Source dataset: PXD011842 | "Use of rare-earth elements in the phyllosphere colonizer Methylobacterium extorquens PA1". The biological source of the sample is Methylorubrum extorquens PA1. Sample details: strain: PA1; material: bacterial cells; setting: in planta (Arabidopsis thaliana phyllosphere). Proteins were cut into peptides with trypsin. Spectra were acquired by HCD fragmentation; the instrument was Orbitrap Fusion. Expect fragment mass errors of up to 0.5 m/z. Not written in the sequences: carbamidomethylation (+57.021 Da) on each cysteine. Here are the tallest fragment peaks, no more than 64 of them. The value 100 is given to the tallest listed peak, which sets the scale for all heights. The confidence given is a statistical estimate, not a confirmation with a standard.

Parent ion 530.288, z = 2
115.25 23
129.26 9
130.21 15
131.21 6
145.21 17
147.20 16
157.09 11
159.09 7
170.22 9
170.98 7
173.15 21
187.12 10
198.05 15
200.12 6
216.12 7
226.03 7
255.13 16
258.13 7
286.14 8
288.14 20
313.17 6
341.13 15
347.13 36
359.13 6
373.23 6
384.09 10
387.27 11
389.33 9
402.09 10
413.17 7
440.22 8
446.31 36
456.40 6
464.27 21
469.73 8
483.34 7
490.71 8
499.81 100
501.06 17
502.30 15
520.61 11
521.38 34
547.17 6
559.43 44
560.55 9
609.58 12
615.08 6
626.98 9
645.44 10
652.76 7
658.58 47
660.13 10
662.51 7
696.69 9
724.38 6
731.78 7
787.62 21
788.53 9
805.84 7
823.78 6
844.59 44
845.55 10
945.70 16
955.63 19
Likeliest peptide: (carb)-ATGEVLVAEK
Est. probability: 75%
Precursor neutral mass: 1058.561 Da
Interpreted peaks: y(1) 147.20 | y(3) 347.13 | y(4) 446.31 | y(5) 559.43 | y(6) 658.58 | y(7) 787.62 | y(8) 844.59 | y(9) 945.70 | b(1) 115.25 | b(2) 216.12 | b(4) 402.09 | y(1)-H2O 129.26 | y(1)-NH3 130.21 | y(2)-H2O 258.13 | b(2)-H2O 198.05 | b(3)-H2O 255.13 | b(5)-H2O 483.34 | prec-H2O(2+) 521.38 | y(5) M+1 560.55 | y(7) M+1 788.53 | y(8) M+1 845.55